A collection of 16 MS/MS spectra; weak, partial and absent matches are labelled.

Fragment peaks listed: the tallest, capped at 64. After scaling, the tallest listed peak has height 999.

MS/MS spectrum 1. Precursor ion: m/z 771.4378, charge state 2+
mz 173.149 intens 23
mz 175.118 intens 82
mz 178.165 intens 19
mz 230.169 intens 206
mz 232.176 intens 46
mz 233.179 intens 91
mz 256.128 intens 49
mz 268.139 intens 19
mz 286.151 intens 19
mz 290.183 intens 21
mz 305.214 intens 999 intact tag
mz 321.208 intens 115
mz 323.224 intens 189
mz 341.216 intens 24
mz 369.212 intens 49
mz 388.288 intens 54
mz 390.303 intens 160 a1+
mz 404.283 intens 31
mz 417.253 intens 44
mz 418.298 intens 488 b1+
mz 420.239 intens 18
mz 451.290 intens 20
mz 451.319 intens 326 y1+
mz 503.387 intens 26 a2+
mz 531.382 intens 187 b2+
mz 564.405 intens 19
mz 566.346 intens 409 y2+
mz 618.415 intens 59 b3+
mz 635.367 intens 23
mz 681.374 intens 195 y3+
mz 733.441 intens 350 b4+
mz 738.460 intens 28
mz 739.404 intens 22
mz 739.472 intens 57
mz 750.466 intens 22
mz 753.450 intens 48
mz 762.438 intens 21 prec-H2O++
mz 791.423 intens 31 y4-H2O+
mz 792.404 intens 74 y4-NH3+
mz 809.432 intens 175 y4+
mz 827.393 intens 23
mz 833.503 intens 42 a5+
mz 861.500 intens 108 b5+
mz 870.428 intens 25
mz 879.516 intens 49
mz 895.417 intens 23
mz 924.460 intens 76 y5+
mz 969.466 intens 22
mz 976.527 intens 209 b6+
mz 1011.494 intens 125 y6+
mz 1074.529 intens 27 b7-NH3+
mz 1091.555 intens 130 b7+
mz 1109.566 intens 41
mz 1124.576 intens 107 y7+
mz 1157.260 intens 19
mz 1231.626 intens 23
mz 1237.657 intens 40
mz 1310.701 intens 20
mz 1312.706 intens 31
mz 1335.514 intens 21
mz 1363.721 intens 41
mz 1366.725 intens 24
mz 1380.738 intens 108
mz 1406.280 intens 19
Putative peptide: (tmtpro)-LLSDQN(deam)DK(tmtpro), very high, 99%

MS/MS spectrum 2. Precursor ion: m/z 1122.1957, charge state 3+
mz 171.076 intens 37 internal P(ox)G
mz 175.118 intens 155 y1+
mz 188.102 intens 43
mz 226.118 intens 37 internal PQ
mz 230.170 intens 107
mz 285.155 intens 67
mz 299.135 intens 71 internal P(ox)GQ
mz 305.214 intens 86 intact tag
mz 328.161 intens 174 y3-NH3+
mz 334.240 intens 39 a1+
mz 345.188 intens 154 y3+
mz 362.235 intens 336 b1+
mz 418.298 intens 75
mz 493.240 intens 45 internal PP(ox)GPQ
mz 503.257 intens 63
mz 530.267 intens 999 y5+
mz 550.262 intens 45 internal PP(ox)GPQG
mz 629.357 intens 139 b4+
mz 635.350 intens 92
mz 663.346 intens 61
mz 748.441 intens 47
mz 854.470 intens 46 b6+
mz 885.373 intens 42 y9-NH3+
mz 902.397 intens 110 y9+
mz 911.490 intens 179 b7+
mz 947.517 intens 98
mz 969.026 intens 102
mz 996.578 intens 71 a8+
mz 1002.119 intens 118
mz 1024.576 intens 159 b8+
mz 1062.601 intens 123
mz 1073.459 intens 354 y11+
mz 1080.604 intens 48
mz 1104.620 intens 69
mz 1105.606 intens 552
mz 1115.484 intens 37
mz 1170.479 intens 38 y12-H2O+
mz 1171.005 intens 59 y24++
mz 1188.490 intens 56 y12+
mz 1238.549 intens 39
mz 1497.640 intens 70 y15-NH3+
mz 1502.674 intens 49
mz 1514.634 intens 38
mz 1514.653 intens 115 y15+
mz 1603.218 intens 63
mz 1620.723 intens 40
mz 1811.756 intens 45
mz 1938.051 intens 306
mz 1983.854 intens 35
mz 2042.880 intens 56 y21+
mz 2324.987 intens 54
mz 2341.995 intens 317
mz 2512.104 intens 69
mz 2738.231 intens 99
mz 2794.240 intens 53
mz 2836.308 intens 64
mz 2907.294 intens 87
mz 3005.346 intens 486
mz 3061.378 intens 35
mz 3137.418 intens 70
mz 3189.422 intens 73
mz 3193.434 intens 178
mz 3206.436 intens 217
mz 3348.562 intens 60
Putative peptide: (tmtpro)-GPP(ox)GPQGLP(ox)GQP(ox)GTAGEP(ox)GRDGNP(ox)GSDGQP(ox)GR, very low, 35%

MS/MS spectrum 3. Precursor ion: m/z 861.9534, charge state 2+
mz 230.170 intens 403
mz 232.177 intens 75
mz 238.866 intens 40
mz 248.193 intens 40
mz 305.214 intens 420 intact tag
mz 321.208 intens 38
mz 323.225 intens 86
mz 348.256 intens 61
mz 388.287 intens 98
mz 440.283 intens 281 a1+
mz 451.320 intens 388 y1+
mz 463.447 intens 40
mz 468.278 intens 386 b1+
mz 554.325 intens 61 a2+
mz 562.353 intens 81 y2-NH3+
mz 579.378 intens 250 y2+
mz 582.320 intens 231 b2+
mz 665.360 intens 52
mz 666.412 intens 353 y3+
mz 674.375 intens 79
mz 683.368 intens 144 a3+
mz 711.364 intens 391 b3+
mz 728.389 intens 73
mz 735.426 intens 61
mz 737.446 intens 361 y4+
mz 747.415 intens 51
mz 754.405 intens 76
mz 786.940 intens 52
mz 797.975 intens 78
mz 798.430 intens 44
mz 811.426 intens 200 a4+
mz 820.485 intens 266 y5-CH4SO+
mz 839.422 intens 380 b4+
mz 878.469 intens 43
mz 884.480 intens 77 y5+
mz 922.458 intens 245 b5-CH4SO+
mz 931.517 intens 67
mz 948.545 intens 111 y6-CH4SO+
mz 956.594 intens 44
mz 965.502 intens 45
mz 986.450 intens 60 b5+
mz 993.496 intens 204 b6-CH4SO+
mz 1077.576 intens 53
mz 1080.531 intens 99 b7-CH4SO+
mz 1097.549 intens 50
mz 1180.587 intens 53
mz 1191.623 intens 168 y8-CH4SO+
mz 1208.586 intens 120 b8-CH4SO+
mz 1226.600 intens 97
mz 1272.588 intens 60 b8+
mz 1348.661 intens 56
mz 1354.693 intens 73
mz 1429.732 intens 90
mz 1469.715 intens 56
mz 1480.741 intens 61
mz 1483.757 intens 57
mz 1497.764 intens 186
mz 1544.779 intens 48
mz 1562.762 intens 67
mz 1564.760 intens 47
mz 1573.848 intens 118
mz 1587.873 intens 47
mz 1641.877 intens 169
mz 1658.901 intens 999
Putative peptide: (tmtpro)-YNEQM(ox)ASQK(tmtpro), very high, 99%

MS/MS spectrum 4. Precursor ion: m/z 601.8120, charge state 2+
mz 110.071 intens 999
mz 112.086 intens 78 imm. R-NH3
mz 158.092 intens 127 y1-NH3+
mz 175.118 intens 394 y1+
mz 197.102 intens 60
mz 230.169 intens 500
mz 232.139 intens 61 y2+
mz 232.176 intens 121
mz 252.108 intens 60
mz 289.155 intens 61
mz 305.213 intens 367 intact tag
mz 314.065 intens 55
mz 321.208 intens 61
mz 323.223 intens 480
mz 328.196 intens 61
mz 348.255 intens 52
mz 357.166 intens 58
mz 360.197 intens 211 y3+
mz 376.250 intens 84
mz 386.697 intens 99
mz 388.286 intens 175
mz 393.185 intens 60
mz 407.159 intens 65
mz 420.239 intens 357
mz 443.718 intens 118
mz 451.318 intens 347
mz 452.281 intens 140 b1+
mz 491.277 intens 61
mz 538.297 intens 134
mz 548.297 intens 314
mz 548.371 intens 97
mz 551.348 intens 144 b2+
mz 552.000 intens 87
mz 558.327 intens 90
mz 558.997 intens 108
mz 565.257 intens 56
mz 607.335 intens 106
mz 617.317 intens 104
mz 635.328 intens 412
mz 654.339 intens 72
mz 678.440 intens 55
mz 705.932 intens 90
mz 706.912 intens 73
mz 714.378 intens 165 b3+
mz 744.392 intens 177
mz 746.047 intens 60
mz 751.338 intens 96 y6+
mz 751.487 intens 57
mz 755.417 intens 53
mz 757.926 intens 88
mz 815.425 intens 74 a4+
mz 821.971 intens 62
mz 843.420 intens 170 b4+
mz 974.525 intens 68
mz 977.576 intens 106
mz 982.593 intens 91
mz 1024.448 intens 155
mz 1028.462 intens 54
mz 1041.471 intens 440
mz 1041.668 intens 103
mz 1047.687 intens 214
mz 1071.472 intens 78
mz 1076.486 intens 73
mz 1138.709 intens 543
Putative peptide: (tmtpro)-FVM(diox)EQGR, low, 40%

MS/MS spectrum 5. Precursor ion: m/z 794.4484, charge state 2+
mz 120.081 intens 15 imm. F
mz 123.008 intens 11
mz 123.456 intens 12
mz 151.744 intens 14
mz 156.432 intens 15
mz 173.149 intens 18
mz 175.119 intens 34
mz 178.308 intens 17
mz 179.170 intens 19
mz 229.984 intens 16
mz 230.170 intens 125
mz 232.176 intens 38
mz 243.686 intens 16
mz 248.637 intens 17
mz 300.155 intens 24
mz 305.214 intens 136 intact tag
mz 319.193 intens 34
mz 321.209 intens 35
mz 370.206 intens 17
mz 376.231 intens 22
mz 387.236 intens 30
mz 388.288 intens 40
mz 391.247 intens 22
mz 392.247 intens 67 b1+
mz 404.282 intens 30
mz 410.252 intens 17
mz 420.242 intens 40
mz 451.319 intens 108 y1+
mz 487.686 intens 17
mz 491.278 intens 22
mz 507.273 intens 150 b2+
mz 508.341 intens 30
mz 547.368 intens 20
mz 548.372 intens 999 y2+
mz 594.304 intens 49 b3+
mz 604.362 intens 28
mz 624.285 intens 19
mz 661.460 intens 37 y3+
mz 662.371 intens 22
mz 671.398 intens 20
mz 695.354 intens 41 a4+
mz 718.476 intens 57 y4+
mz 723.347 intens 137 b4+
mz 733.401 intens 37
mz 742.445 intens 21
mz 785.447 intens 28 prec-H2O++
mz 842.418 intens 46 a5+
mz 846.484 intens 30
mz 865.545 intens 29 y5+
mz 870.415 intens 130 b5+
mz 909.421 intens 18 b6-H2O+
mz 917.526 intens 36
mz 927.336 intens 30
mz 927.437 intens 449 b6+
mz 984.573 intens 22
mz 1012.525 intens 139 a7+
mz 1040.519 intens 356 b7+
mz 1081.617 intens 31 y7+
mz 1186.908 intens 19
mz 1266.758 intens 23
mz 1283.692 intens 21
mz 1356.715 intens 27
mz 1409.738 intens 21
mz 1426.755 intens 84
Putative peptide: (tmtpro)-SDSEFGIPK(tmtpro), very high, 99%

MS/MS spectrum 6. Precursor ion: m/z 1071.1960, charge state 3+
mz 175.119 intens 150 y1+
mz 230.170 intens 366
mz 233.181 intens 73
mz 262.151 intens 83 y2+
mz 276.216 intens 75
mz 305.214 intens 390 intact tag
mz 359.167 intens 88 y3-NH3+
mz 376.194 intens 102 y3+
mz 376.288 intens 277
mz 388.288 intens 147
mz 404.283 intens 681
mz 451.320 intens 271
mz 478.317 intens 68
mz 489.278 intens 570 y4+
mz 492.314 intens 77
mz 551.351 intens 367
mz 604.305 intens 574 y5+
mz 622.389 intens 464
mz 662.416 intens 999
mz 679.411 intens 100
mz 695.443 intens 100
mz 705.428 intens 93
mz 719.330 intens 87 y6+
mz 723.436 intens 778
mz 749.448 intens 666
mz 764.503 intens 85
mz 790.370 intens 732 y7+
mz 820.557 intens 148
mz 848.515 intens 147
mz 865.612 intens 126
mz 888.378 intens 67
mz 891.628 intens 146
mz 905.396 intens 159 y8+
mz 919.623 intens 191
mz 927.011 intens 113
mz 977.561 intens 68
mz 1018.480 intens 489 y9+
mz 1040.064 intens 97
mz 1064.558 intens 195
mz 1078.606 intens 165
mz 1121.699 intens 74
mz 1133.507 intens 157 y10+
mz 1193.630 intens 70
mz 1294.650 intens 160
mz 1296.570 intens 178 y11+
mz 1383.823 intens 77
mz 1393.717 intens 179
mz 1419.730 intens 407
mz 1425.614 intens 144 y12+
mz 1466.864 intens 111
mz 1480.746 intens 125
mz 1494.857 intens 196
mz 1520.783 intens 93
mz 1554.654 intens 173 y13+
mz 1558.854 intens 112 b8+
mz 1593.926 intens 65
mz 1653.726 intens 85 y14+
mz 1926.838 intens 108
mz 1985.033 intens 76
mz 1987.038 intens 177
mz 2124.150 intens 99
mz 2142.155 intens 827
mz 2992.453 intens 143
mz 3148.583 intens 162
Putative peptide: (tmtpro)-M(diox)K(tmtpro)VWTSGQVEEYDLDADDINSR, low, 50%; or (tmtpro)-MK(tmtpro)VW(diox)TSGQVEEYDLDADDINSR, low, 40%
Same sequence; the site is what is uncertain.

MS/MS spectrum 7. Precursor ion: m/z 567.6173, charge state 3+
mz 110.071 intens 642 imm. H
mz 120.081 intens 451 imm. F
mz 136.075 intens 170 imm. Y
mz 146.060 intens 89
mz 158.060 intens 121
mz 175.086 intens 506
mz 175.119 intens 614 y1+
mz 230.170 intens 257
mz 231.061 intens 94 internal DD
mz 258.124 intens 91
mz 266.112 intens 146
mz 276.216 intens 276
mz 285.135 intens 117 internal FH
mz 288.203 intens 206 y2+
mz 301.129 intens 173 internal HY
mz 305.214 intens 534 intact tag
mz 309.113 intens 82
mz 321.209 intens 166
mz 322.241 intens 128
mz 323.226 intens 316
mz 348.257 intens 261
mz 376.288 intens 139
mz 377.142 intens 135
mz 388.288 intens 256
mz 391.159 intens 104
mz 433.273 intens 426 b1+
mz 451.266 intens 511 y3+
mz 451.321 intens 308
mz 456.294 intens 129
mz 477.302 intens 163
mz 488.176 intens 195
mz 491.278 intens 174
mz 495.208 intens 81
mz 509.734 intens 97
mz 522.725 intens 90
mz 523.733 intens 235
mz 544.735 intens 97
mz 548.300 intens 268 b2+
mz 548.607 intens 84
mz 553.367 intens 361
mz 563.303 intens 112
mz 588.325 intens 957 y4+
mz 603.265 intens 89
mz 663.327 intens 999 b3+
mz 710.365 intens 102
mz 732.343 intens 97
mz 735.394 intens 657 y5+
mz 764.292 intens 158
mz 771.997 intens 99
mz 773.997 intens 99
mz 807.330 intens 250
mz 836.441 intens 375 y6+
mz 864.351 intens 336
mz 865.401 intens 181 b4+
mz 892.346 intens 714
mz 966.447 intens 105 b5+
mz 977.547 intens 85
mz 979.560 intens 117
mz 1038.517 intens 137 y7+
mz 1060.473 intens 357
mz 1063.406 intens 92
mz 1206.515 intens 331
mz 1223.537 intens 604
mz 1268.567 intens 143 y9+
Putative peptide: (tmtpro)-QDDW(ox)TFHYLR, high, 90%

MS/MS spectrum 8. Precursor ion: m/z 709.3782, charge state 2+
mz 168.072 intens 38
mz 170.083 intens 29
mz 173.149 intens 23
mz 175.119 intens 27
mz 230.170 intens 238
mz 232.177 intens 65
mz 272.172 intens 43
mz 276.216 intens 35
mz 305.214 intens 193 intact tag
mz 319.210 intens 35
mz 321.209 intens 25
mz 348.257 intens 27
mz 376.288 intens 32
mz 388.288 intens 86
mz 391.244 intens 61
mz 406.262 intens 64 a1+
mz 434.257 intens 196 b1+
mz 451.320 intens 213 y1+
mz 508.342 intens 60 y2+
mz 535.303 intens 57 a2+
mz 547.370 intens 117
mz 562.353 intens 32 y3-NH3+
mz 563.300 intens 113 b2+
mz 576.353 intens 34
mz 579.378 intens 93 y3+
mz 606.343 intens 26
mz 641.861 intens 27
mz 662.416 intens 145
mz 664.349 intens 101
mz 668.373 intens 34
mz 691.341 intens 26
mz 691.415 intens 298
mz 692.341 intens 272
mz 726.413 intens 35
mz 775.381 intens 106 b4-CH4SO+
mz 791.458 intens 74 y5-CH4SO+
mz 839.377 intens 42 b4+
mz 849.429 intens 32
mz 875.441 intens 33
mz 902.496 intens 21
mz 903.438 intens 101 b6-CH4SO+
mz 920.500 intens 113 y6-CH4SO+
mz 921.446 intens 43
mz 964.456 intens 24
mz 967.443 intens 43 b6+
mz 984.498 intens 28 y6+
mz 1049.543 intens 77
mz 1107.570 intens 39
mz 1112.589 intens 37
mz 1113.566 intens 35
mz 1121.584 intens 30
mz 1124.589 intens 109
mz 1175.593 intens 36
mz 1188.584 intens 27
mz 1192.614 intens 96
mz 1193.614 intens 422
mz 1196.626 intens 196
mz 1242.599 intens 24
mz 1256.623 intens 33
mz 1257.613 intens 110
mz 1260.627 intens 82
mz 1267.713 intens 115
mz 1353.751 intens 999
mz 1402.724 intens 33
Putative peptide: (tmtpro)-EEM(ox)Q(deam)AGK(tmtpro), moderate, 70%; or (tmtpro)-EEQ(deam)M(ox)AGK(tmtpro), very low, 25%
Two adjacent residues could be the other way round.

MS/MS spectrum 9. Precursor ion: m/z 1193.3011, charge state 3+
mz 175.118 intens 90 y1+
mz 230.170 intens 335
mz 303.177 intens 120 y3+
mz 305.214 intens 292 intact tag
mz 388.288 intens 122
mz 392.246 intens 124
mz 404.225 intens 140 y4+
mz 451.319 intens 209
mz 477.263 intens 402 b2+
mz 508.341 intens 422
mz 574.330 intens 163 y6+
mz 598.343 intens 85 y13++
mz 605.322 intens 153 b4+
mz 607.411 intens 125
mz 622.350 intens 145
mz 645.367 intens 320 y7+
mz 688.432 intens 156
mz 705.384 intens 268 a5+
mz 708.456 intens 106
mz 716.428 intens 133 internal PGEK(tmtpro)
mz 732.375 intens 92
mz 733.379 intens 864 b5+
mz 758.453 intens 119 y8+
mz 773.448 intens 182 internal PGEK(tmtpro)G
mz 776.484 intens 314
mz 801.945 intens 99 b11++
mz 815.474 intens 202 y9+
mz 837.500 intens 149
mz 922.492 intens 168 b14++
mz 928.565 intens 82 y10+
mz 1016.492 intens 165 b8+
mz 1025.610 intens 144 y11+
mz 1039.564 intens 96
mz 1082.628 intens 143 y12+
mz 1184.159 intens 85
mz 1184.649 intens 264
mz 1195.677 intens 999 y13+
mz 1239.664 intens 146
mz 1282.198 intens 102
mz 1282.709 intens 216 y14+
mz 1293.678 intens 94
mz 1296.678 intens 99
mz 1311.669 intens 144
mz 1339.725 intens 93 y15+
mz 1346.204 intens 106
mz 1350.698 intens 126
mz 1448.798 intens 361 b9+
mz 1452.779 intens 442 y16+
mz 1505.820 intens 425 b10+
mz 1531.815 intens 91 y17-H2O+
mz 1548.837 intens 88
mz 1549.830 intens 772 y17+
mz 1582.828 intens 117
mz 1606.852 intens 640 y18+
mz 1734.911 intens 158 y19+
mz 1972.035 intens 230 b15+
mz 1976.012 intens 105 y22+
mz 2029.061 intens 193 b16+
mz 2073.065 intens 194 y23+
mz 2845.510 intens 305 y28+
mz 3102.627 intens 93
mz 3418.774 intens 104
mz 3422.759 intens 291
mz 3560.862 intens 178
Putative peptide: (tmtpro)-GDAGQPGEK(tmtpro)GPP(ox)GAQGPP(ox)GSP(ox)GPLGIAGLTGAR, moderate, 70%

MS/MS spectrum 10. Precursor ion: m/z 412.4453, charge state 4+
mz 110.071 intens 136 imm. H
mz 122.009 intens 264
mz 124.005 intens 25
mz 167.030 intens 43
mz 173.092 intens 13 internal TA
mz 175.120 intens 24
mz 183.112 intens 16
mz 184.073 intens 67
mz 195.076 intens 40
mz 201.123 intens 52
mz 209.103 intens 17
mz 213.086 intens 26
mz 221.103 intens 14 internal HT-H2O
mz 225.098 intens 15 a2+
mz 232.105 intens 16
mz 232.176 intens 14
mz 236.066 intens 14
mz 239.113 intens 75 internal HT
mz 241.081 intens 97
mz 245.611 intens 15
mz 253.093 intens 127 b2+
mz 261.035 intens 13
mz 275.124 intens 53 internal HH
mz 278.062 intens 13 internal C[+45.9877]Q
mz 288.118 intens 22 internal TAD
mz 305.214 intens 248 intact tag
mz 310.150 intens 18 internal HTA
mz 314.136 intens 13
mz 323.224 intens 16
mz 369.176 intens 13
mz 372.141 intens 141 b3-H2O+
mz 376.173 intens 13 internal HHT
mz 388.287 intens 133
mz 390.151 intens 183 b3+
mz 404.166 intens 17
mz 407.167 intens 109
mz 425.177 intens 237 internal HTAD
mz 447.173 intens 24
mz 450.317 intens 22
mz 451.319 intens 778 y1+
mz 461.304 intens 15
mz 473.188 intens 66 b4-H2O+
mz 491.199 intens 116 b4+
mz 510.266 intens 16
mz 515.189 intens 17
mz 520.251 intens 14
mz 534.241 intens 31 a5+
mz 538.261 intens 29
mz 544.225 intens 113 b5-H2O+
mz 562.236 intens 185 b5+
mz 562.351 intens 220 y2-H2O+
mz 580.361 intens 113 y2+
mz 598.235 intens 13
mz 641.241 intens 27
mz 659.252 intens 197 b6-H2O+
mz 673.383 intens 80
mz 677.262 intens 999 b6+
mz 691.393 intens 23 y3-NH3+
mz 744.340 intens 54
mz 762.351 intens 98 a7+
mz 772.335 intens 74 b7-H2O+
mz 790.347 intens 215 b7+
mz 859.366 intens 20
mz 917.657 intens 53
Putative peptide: DHHTADLC[+45.9877]QEK[+304.2071], high, 90%

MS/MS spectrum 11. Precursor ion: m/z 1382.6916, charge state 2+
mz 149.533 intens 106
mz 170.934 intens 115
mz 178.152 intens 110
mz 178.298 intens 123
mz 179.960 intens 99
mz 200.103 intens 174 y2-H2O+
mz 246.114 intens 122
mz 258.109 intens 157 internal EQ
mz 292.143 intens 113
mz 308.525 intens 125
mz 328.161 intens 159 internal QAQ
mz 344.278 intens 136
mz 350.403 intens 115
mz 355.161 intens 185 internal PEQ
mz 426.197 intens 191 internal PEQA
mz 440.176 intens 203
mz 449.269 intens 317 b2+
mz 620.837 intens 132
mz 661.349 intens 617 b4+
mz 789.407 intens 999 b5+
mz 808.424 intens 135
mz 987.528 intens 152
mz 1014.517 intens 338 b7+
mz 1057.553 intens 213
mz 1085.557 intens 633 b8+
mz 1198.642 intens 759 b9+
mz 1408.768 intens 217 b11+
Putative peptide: (tmtpro)-GSPDQPQALPLPEQAQEQAQEQA, high, 90%

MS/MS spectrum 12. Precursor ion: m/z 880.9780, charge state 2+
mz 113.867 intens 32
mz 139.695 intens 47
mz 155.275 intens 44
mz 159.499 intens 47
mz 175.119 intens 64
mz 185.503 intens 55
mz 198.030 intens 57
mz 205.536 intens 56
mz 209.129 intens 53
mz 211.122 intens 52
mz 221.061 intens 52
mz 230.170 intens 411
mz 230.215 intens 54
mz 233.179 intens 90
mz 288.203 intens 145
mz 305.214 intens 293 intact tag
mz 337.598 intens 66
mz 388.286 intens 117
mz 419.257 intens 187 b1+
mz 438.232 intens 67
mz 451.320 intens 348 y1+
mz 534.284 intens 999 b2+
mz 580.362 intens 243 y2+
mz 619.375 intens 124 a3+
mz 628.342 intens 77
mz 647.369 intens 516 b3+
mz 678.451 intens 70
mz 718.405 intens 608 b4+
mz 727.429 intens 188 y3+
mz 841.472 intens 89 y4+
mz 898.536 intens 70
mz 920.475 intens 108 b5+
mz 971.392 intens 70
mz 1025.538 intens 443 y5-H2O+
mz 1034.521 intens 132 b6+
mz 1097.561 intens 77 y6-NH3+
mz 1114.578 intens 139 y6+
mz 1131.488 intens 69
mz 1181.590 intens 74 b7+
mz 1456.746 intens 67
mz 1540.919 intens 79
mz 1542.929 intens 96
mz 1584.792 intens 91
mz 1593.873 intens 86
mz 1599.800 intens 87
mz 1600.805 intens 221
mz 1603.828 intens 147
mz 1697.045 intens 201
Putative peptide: (tmtpro)-NDIAW(ox)NFEK(tmtpro), high, 90%

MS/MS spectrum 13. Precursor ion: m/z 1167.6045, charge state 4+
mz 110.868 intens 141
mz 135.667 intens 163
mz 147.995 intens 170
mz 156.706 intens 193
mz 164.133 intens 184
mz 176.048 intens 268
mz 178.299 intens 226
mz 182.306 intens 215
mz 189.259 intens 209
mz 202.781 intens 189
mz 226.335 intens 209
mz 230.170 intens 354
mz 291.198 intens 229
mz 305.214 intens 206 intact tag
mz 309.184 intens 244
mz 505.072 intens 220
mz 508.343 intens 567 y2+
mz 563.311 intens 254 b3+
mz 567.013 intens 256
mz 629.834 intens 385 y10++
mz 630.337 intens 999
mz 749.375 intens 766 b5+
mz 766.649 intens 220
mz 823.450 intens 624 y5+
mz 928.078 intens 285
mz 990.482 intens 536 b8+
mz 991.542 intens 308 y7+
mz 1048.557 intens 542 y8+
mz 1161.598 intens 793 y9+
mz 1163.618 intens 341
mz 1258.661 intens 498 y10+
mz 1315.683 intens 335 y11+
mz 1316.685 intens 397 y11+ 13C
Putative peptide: (tmtpro)-GNSGEP(ox)GAP(ox)GNK(tmtpro)GDTGAK(tmtpro)GEP(ox)GATGVQGPP(ox)GPAGEEGK(tmtpro), very low, 35%

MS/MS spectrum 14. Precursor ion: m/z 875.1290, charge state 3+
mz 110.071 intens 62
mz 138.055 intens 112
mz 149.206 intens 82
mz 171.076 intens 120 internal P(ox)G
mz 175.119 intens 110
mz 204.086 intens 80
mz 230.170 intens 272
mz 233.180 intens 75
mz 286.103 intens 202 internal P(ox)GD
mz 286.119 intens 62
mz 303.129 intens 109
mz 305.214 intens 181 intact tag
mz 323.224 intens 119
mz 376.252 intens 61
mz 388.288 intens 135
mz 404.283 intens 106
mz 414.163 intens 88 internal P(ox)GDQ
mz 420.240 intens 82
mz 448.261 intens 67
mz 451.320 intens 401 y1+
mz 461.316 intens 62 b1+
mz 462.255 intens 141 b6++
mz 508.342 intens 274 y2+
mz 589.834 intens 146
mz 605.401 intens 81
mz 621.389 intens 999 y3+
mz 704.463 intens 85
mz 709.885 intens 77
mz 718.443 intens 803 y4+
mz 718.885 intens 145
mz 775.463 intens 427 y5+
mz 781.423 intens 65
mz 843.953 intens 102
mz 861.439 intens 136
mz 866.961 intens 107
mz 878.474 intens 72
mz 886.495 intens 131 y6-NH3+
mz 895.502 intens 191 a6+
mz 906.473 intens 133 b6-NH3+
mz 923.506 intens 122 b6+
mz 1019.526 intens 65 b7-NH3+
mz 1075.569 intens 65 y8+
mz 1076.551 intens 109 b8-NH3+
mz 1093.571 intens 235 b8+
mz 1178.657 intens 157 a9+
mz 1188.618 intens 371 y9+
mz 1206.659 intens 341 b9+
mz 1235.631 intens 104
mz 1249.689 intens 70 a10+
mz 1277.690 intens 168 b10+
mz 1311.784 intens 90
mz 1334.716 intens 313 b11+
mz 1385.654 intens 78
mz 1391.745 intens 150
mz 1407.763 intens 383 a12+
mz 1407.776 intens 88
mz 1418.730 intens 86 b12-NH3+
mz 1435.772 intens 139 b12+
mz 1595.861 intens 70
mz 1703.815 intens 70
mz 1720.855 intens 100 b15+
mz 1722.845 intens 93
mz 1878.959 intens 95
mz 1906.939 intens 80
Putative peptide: (tmtpro)-RGNSGFP(ox)GLAGTP(ox)GDQGPP(ox)GK(tmtpro), moderate, 75%

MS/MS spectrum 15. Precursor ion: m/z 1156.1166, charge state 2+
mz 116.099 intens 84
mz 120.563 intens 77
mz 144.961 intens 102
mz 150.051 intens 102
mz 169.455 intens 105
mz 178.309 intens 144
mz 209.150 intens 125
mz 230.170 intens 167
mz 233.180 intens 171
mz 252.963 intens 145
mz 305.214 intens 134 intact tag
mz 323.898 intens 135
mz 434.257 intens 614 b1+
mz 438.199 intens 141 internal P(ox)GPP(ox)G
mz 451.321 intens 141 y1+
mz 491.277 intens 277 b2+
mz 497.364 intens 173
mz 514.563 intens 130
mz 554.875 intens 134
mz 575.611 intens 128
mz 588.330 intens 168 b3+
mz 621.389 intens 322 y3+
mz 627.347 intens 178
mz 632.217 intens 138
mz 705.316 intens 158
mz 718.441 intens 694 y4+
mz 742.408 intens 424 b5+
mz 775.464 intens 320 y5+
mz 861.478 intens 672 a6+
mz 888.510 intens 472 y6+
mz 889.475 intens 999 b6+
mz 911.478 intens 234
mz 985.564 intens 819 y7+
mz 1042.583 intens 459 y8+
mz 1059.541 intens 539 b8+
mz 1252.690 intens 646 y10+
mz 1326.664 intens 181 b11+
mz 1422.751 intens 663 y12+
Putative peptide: (tmtpro)-EGPPGFP(ox)GPP(ox)GPP(ox)GPP(ox)GK(tmtpro), moderate, 70%

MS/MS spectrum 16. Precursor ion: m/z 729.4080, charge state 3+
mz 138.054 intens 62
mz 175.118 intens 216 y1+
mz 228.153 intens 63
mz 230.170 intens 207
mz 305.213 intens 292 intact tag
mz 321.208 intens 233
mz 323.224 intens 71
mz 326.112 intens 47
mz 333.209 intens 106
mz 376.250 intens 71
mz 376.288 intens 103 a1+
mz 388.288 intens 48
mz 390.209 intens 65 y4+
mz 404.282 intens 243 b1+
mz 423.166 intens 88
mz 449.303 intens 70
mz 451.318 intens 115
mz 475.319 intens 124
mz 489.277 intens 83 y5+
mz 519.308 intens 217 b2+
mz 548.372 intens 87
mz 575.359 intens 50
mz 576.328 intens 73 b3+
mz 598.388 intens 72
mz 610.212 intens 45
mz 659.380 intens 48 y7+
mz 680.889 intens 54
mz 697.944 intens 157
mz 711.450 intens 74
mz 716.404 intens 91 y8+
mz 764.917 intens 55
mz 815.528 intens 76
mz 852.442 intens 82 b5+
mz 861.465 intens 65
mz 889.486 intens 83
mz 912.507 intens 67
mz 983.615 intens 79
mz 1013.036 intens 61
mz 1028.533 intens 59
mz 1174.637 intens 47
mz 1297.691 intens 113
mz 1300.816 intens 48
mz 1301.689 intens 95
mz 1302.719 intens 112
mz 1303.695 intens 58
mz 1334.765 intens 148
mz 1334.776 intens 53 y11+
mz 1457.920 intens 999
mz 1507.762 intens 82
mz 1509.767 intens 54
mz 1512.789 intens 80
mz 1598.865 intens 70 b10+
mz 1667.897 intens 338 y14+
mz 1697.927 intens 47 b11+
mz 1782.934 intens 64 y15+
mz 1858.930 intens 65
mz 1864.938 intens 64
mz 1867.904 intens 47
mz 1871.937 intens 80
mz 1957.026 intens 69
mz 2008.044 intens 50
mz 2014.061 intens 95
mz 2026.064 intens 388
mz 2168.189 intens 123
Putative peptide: (tmtpro)-VDGFEGEK(tmtpro)GAVVAGSR, very high, 99%

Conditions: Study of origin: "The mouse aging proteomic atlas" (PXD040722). The biological source of the sample is Mus musculus. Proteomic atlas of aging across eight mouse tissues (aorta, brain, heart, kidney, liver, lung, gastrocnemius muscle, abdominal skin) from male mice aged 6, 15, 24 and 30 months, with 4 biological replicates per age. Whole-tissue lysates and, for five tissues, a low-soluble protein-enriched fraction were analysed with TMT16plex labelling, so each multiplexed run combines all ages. Enzymatic digestion was performed using trypsin. Spectra were acquired on Orbitrap Fusion Lumos.